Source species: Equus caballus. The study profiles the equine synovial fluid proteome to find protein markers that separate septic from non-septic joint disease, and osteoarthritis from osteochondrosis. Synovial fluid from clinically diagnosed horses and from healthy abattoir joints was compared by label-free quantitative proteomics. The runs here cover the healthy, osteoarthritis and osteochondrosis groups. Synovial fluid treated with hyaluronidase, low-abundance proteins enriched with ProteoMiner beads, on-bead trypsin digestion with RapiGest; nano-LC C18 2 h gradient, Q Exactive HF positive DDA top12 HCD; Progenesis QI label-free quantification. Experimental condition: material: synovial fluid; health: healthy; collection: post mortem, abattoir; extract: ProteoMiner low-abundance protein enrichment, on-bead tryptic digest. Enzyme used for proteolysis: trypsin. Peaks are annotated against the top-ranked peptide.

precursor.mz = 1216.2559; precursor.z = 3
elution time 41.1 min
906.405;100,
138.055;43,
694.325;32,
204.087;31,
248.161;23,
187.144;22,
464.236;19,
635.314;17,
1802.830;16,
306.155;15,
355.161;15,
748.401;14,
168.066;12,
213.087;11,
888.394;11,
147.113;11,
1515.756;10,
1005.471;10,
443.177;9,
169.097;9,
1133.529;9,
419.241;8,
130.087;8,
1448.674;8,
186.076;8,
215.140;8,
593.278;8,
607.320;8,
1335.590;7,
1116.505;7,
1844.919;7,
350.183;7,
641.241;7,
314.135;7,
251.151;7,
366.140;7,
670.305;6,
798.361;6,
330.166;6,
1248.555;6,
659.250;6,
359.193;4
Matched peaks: 147.113 (y1), 248.161 (y2), 464.236 (y4), 593.278 (y5), 694.325 (y6), 906.405 (y8), 1005.471 (y9), 1133.529 (y10), 1248.555 (y11), 1335.590 (y12), 1448.674 (y13), 1802.830 (y17), 215.140 (b2), 330.166 (b3), 635.314 (b6), 748.401 (b7), 1844.919 (b17), 130.087 (y1-NH3), 359.193 (y3-H2O), 888.394 (y8-H2O), 1116.505 (y10-NH3), 187.144 (a2), 607.320 (a6), 169.097 (internal PA), 213.087 (internal DP), 251.151 (internal HL), 306.155 (internal PAH), 314.135 (internal PDT), 355.161 (internal PAAD), 419.241 (internal PAHL), 443.177 (internal PDTE), 659.250 (internal PDTESE)
Sequence: TLDPAHLGQNGVQREEVPAADLSDQVPDTESETK (90%)
Theoretical neutral mass: 3645.7394 Da
Precursor error: +1.8 ppm
Backbone bonds with an ion: 16 of 33
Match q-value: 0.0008
Protein's organism: Equus caballus